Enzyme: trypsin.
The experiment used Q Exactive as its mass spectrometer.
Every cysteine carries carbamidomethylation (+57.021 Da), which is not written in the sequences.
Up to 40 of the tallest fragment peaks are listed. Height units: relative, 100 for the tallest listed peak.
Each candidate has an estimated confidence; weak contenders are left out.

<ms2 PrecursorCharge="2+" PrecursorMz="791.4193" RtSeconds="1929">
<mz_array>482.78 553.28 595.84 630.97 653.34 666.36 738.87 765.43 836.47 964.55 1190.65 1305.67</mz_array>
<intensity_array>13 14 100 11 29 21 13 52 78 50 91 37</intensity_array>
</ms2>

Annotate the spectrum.
y9 2+ 482.78; y5 553.28; y11 2+ 595.84; y12 2+ 653.34; y6 666.36; y7 765.43; y8 836.47; y9 964.55; y11 1190.65; y12 1305.67

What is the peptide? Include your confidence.
LYDPEKAVLSYAGR, very high, 99%

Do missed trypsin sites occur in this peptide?
Missed sites: 1, after K6.

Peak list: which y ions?
y5, y6, y7, y8, y9, y11 and y12.